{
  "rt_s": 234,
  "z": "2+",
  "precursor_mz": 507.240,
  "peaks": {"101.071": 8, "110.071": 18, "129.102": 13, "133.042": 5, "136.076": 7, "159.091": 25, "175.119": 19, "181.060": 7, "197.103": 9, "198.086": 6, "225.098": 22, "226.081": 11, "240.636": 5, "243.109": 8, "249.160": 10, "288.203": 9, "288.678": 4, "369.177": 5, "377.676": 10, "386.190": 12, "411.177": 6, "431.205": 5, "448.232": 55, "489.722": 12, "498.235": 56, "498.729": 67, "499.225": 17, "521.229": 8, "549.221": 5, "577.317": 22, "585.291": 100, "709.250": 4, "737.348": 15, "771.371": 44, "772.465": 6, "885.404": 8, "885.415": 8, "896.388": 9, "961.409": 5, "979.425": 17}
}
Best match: QNWHC(+57.02)LR, probability 99%
Modifications: carbamidomethylation on C5; Theoretical neutral mass: 1012.4661 Da; Share of listed intensity explained: 73%; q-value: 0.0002; Order not fixed by the main ion series: none
Ion assignments: {"a1": 101.071, "Imm-H": 110.071, "Imm-C(cam)": 133.042, "Imm-W": 159.091, "y1": 175.119, "b2-H2O": 225.098, "b2-NH3": 226.081, "b2": 243.109, "y2": 288.203, "y5-NH3++": 377.676, "y5++": 386.190, "b3-H2O": 411.177, "y3-NH3": 431.205, "y3": 448.232, "prec-H2O++": 498.235, "prec-NH3++": 498.729, "b4-NH3": 549.221, "y4": 585.291, "b5-NH3": 709.250, "y5": 771.371, "y6": 885.415}

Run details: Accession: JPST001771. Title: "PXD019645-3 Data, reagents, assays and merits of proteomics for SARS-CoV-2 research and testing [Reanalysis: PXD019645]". Sample conditions: material: cells. Enzyme: trypsin. The data come from Orbitrap Fusion Lumos.